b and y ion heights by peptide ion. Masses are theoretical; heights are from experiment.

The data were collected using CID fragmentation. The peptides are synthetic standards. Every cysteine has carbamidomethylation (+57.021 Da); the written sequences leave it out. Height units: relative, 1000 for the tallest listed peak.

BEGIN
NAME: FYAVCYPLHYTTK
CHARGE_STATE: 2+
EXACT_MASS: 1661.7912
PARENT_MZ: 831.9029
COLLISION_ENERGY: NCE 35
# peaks
311.139(174) b2
349.208(72) y3
382.176(290) b3
430.237(14) y7++
481.245(101) b4
511.769(43) y8++
512.271(145) y4
576.271(58) b9++
591.784(130) y9++
641.275(319) b5
649.330(232) y5
657.802(116) b10++
676.837(522) y11++
708.326(29) b11++
758.369(246) y12++
762.414(87) y6
804.339(493) b6
859.467(725) y7
1014.475(116) b8
1022.531(478) y8
1151.534(217) b9
1182.561(1000) y9
1281.630(333) y10
1314.598(261) b10
1352.667(130) y11
1415.645(87) b11
1515.730(43) y12
1516.693(58) b12
END

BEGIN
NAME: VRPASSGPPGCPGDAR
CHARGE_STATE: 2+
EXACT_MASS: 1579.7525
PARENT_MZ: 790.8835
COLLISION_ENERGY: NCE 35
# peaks
246.156(210) y2
256.177(30) b2
515.257(40) y5
655.352(50) b7
663.299(50) y14++
675.288(20) y6
732.309(30) y7
741.349(20) y15++
752.405(10) b8
829.362(10) y8
906.479(10) b10
926.415(70) y9
983.436(50) y10
1066.510(60) b11
1070.468(30) y11
1157.500(30) y12
1220.584(10) b13
1325.590(200) y14
1335.611(1000) b14
1406.648(30) b15
END

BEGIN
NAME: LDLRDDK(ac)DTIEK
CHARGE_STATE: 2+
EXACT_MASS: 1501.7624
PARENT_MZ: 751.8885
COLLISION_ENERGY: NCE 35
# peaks
276.155(20) y2
389.239(10) y3
490.287(90) y4
557.772(10) b9++
605.314(30) y5
613.330(20) b5
637.833(1000) y10++
695.346(20) y11++
728.357(50) b6
775.420(50) y6
890.447(20) y7
898.463(10) b7
1005.474(20) y8
1013.490(110) b8
1114.537(30) b9
1227.622(50) b10
1356.664(60) b11
END

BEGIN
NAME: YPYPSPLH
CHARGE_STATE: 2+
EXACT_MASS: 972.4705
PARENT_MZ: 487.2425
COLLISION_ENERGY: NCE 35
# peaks
156.077(130) y1
261.123(470) b2
269.161(20) y2
275.653(100) y5++
357.184(500) y6++
366.214(120) y3
405.711(590) y7++
424.187(390) b3
453.246(130) y4
550.298(1000) y5
608.271(60) b5
705.324(10) b6
713.362(490) y6
810.414(50) y7
818.408(290) b7
END

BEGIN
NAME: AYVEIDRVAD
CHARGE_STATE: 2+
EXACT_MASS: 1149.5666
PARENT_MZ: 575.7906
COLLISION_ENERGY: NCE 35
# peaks
205.082(90) y2
235.108(90) b2
304.150(30) y3
334.176(80) b3
409.206(10) y7++
424.219(40) b7++
458.740(140) y8++
460.251(280) y4
463.219(100) b4
473.753(230) b8++
509.272(1000) b9++
540.272(80) y9++
688.362(160) y6
691.330(60) b6
817.405(250) y7
847.431(130) b7
916.473(180) y8
946.499(490) b8
1017.536(70) b9
END

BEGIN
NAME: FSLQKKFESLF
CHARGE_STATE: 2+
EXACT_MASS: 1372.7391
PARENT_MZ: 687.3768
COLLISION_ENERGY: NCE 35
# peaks
235.108(120) b2
279.170(100) y2
302.676(30) b5++
348.192(50) b3
366.202(50) y3
385.708(20) y6++
440.258(30) b7++
449.755(40) y7++
476.250(200) b4
495.245(40) y4
504.779(380) b8++
513.785(140) y8++
548.295(200) b9++
570.327(640) y9++
604.345(1000) b5
613.843(690) y10++
642.313(140) y5
732.440(230) b6
770.408(420) y6
879.509(220) b7
898.503(550) y7
1008.551(540) b8
1026.562(230) y8
1095.583(160) b9
1139.646(80) y9
1208.667(50) b10
1226.678(30) y10
END